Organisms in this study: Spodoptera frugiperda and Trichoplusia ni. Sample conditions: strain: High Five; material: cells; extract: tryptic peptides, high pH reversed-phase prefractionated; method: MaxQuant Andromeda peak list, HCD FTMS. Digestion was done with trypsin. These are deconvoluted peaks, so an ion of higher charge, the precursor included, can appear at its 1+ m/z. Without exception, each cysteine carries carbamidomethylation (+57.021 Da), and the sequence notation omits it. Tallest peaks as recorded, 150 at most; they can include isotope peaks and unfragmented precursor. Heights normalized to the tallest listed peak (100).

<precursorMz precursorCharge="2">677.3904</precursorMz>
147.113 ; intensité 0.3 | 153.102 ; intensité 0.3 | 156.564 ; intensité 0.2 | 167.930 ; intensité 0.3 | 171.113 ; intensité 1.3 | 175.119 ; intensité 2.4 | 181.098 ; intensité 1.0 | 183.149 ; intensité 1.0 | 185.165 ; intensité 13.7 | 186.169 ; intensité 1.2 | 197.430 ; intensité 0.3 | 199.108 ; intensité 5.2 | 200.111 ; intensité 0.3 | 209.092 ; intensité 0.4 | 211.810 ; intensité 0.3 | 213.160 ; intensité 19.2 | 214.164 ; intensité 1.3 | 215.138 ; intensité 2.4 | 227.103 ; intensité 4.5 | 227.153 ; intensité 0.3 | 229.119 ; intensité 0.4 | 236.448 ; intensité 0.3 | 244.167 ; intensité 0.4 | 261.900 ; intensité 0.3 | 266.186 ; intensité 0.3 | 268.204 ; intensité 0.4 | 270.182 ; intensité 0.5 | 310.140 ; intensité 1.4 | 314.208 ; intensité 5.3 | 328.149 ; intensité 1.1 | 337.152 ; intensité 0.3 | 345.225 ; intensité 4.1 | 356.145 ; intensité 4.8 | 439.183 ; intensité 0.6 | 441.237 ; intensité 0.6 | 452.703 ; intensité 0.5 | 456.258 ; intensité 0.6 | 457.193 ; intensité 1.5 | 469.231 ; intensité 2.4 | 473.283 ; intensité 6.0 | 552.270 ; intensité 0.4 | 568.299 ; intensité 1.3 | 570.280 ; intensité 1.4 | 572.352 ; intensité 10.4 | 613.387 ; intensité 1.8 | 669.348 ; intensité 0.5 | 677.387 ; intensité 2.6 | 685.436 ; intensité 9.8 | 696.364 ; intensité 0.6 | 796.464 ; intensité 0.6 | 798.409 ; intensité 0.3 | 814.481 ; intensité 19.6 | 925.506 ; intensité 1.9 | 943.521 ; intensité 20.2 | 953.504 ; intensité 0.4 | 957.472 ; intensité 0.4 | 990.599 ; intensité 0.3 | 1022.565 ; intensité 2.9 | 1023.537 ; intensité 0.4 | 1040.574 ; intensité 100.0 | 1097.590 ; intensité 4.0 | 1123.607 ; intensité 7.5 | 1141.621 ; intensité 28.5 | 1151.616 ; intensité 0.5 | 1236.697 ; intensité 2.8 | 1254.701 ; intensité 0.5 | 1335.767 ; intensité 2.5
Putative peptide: VLTPEEIVQGLR 0.99
Mods: none
Calculated mass: 1352.7664 Da
Source protein: Importin subunit alpha (LOC113498599, A0A7E5W1T4)
Residues: 62-73
Neutral mass: 1352.766 Da
Order not shown by the fragments: G10-L11
Assigned peaks:
- 1040.574: y9
- 1141.621: y10
- 943.521: y8
- 814.481: y7
- 213.160: b2
- 185.165: a2
- 572.352: y5
- 685.436: y6
- 1123.607: y10-H2O
- 473.283: y4
- 314.208: b3
- 199.108: int(TP)
- 356.145: int(PEE)
- 227.103: int(PE)
- 345.225: y3
- 1022.565: y9-H2O
- 1236.697: y11-H2O
- 677.387: p^2
- 175.119: y1
- 215.138: int(LT)
- 469.231: int(PEEI)
- 925.506: y8-H2O
- 457.193: int(TPEE)
- 310.140: int(TPE-H2O)
- 214.164: b2 isotope
- 568.299: int(PEEIV)
- 171.113: int(GL)
- 186.169: a2 isotope
- 328.149: int(TPE)
- 181.098: int(TP-H2O)
- 456.258: y4-NH3
- 441.237: int(LTPE)
- 796.464: y7-H2O
- 1254.701: y11
- 669.348: b6
- 209.092: int(PE-H2O)
- 200.111: int(TP) isotope